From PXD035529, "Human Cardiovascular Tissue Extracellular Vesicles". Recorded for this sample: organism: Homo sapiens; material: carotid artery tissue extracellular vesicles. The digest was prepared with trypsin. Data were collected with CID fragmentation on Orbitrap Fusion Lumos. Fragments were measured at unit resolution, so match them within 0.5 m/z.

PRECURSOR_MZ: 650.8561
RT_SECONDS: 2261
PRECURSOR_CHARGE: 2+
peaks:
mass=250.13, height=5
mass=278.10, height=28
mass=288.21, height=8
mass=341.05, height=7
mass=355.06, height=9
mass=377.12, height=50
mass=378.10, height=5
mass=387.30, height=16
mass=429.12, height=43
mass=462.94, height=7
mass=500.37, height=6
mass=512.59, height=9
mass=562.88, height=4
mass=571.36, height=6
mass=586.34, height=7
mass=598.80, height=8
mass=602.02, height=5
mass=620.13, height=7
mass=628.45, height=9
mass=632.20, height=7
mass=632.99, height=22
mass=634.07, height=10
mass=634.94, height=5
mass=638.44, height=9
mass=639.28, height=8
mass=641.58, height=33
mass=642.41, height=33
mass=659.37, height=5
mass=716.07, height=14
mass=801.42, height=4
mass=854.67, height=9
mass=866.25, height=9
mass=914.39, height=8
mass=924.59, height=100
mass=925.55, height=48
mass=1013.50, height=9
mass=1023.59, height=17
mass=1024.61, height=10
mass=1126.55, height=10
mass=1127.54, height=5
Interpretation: NM(+31.99)VPQQALVIR
Match probability: 0.85
Precursor error: +0.6 ppm
Matched intensity: 63%
Bond coverage: 7 of 10
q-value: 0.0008
Observed mass: 1299.698 Da
Residues the ladder does not order: N1-M2, P4-Q6
Peak assignments:
924.59  y8
377.12  b3
925.55  y8 isotope
641.58  p-H2O++
278.10  b2
1023.59  y9
387.30  y3
1126.55  b10
1024.61  y9 isotope
1013.50  b9
512.59  y9++
914.39  b8
288.21  y2
462.94  y8++
571.36  y5
500.37  y4
378.10  b3 isotope
250.13  a2
1127.54  b10 isotope
801.42  b7